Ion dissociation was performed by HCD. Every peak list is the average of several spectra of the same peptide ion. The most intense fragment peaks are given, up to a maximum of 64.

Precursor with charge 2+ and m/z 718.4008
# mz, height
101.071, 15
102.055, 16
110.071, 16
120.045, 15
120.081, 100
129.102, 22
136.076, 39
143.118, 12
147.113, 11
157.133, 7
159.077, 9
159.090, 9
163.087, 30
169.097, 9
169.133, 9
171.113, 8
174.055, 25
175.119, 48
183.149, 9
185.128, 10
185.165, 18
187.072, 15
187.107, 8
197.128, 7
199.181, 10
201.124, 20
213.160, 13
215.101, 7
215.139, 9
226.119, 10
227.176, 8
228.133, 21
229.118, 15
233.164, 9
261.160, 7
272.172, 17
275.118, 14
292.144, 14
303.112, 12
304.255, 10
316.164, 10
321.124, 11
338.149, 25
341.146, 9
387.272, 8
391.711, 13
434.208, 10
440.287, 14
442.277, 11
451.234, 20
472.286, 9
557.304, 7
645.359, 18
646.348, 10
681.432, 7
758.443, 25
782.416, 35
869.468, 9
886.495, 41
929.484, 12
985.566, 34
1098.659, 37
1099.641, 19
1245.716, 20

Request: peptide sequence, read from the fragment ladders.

Converting the precursor at m/z 718.4008 (2+) to neutral mass gives 1434.787 Da.

The y series goes from the C-terminus, and its starting value is water plus a proton (19.018):
y1 175.119: +156.101 = R
y3 387.272: +212.153 = a mass that would fit L/I + V
y5 645.359: +258.087 = a gap consistent with E + E
y6 758.443: +113.084 = L/I
y7 886.495: +128.052 = Q
y8 985.566: +99.071 = V
y9 1098.659: +113.093 = L/I
y10 1245.716: +147.057 = F
Subtracting the last y ion from MH+: 190.08 = W(+3.99)

In the b series, reading runs from the N-terminus and begins at a proton (1.007):
b(n) 338.149: +337.142 = a gap, not read here
b(n) 451.234: +113.085 = L/I

Partial sequence: W(kyn)FLVQL[258.087][212.153]R. Mass does not tell L from I, so L stands for either.

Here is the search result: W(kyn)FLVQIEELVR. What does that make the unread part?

- EE: calculated 258.085, observed 258.087
- LV: calculated 212.152, observed 212.153
Calculated mass 1434.787 Da; observed 1434.787 Da.

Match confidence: 0.99
Labelled peaks:
- Imm-Q, 101.071
- Imm-E, 102.055
- Imm-F, 120.081
- Imm-W, 159.090
- a1, 163.087
- y1, 175.119
- b2, 338.149
- y3, 387.272
- b3, 451.234
- y5, 645.359
- y6, 758.443
- y7-NH3, 869.468
- y7, 886.495
- y8, 985.566
- y9, 1098.659
- y10, 1245.716